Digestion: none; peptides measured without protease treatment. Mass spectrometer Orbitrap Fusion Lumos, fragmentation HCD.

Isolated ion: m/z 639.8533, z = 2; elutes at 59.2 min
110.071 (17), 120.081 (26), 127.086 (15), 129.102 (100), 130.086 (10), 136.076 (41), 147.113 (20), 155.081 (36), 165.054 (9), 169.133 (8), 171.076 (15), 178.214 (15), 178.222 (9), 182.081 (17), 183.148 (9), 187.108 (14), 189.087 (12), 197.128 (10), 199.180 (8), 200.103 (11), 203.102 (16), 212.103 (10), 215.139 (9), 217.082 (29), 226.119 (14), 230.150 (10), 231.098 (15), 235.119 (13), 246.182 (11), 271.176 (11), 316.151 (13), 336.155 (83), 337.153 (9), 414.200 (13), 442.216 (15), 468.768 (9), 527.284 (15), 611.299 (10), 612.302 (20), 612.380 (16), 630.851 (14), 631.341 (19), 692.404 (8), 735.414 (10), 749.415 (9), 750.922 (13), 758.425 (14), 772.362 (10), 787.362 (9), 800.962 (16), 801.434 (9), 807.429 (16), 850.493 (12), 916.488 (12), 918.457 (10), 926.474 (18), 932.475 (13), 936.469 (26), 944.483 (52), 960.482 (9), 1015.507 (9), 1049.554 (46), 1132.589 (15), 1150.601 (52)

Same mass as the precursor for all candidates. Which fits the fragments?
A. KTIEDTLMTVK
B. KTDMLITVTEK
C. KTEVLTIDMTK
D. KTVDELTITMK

A

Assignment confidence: very strong, 99%
Matched peaks: y1 147.11, y2 246.18, y6 692.40, y7 807.43, y8 936.47, y9 1049.55, y10 1150.60, b2 230.15, b7 801.43, b8 932.48, b10 1132.59, y1-18 129.10, y1-17 130.09, y8-18 918.46, b9-18 1015.51, prec-18^2+ 630.85, prec-17^2+ 631.34